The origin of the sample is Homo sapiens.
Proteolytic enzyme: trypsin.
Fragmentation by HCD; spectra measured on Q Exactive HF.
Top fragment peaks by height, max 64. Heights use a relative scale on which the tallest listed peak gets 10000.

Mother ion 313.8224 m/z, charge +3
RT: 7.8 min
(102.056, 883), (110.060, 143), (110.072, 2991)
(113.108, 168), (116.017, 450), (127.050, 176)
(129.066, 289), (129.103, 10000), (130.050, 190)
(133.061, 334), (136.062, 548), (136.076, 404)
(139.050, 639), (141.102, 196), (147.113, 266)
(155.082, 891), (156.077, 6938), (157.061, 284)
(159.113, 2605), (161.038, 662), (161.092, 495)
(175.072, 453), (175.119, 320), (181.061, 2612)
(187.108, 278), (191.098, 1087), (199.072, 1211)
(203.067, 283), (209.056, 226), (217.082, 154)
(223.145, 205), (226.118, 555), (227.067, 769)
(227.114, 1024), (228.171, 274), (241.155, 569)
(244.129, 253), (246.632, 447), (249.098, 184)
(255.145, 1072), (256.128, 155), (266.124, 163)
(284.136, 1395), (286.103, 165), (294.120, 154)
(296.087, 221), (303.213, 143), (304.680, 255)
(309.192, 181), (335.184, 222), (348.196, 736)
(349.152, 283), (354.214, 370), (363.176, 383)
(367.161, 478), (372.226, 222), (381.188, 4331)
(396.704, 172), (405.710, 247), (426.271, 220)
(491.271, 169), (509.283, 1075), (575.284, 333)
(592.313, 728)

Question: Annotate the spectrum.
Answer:
102.056  a1
110.072  immonium H
129.066  internal GA
155.082  internal PG
156.077  y1
159.113  internal SV-CO
175.072  internal DS-CO
187.108  internal SV
191.098  y4^2
203.067  internal DS
217.082  a2
226.118  internal PGA
227.067  b2-H2O
227.114  y2
228.171  internal VK
246.632  y5-NH3^2
255.145  y5^2
266.124  y3-H2O
284.136  y3
304.680  y6^2
348.196  y7^2
354.214  internal KPGA
363.176  y4-H2O
381.188  y4
396.704  y8-H2O^2
405.710  y8^2
509.283  y5

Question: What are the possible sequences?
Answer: {"EDSVKPGAH": 0.99}

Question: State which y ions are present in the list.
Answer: y1, y2, y3, y4, y5, y6, y7 and y8.

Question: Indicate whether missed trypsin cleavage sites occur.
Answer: None present.